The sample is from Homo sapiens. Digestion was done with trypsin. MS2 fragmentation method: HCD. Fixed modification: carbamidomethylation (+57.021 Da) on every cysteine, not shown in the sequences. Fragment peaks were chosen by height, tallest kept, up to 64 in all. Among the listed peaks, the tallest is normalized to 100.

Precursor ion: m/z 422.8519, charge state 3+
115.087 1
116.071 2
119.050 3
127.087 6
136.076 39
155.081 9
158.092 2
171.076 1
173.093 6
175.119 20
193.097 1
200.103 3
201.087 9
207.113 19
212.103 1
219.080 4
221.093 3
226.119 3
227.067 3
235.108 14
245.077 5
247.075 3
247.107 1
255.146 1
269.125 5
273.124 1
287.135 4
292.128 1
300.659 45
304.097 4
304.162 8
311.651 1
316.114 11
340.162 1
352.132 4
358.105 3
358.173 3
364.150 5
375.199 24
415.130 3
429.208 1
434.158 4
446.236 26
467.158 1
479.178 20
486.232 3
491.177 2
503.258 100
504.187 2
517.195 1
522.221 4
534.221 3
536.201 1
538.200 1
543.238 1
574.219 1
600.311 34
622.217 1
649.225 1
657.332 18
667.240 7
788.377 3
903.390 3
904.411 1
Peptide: YAEDMGPGAAER (near certain)
Molecular formula: C52H79N15O20S
Theoretical neutral mass: 1265.5347 Da
Precursor mass error: -0.6 ppm
Intensity explained: 89%
Bonds covered: 10 of 11
Protein: P2X purinoceptor 1 (P2RX1, P51575)
Position in protein: 370-381
Organism: Homo sapiens
Residues whose order the peaks leave open: Y1-A2
Peak labels: 175.119: y1+ +R, 304.162: y2+ +E, 375.199: y3+ +A, 446.236: y4+ +A, 503.258: y5+ +G, 600.311: y6+ +P, 300.659: y6++, 657.332: y7+ +G, 788.377: y8+ +M, 235.108: b2+ +YA, 364.150: b3+ +E, 479.178: b4+ +D, 667.240: b6+ +MG, 158.092: y1-NH3+, 287.135: y2-NH3+, 358.173: y3-NH3+, 429.208: y4-NH3+, 486.232: y5-NH3+, 543.238: y11-H2O++, 649.225: b6-H2O+, 207.113: a2+, 127.087: GP-CO internal, 155.081: GP internal, 173.093: AE-CO internal, 200.103: GAA internal, 201.087: AE internal, 212.103: GPG internal, 219.080: DM-CO internal, 226.119: PGA internal, 227.067: ED-H2O internal, 245.077: ED internal, 247.075: DM internal, 304.097: DMG internal, 316.114: AED internal, 136.076: imm. Y